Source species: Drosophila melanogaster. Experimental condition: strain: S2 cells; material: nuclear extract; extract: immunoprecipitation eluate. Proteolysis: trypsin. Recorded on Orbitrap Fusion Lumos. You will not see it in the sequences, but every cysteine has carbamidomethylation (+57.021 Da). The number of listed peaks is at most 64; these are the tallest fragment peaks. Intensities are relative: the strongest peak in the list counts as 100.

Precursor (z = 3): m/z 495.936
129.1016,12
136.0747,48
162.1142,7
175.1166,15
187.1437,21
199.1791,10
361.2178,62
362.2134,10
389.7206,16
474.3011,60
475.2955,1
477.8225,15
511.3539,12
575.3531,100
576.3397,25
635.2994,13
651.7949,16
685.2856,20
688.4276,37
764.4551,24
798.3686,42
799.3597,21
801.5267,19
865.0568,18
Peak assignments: y1 at 175.1166, y3 at 361.2178, y4 at 474.3011, y5 at 575.3531, y6 at 688.4276, y7 at 801.5267, b5 at 685.2856, b6 at 798.3686, imm. Y at 136.0747
Possible sequences:
  YDDKYLLTLSVR 99%
Mods: none
Formula: C68H108N16O21
Calculated monoisotopic mass: 1484.7875 Da
Share of listed intensity explained: 65%
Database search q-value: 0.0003
Neutral mass: 1484.786 Da
Residues whose order the peaks leave open: Y1-Y5, S10-V11